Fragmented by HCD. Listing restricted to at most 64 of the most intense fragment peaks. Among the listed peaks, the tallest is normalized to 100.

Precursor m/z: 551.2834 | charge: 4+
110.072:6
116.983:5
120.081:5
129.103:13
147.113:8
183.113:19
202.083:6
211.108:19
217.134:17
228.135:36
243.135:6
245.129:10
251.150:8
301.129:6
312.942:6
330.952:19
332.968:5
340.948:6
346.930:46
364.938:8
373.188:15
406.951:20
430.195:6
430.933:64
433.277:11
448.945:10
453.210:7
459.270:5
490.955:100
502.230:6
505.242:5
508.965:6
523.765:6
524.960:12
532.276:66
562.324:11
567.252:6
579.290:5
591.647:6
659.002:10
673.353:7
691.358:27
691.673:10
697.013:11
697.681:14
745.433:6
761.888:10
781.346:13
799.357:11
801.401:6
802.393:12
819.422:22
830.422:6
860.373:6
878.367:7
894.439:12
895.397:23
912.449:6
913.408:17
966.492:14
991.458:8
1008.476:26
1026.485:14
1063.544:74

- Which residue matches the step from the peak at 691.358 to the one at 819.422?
  The two peaks differ by 128.064; this matches glutamine (Q), residue mass 128.059.

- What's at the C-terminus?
  Lysine, symbol K.

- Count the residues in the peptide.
  20 amino acid residues.

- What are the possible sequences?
  1. INSDLHSSATIPFQEEGTKK - almost certain

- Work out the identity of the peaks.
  [(1063.544, "y9"), (532.276, "y9(2+)"), (228.135, "b2"), (691.358, "y6"), (1008.476, "b10-18"), (819.422, "y7"), (211.108, "b2-17"), (217.134, "int. PF-28"), (373.188, "int. PFQ"), (1026.485, "b10"), (966.492, "y8"), (129.103, "y1-18"), (802.393, "y7-17"), (562.324, "y5"), (697.013, "y19(3+)"), (433.277, "y4"), (659.002, "y18(3+)"), (245.129, "int. PF"), (761.888, "y14(2+)"), (147.113, "y1"), (251.150, "int. LH"), (673.353, "y6-18"), (453.210, "int. SDLH"), (430.195, "b4"), (202.083, "int. NS"), (830.422, "y15(2+)"), (110.072, "imm. H"), (502.230, "int. PFQE"), (591.647, "y16(3+)"), (523.765, "y9-17(2+)"), (120.081, "imm. F")]